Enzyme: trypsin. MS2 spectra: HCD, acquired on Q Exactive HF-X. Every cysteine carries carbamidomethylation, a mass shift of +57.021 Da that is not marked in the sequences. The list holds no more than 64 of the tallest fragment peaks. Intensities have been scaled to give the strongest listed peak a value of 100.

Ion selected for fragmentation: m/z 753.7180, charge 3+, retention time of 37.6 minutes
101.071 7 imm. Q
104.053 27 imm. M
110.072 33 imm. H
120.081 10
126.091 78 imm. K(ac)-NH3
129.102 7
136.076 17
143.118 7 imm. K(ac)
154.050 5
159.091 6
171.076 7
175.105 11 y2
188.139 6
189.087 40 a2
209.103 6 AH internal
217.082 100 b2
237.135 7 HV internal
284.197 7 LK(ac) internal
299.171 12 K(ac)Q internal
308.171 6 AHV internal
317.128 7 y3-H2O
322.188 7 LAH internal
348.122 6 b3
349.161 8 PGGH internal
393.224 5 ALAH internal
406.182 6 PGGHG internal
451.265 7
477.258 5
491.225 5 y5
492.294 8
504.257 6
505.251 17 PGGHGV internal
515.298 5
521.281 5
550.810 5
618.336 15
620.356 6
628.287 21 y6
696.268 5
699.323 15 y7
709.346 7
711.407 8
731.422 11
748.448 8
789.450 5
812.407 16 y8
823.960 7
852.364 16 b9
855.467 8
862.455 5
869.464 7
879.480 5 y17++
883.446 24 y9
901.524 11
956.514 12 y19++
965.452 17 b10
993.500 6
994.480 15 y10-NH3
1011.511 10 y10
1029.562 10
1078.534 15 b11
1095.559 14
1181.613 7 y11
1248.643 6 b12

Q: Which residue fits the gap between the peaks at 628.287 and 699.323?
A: The match is alanine (A): gap 71.036, residue mass 71.037.

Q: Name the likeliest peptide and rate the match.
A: SEMPGGHGVLLK(ac)QALAHVGCVG
Confidence: 99%
Lower-ranked matches: none

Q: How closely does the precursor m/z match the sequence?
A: Error +1.0 ppm vs. calculated m/z 753.7173.

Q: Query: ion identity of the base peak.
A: m/z 217.082 is b2: the first 2 residues (SE), charge 1+.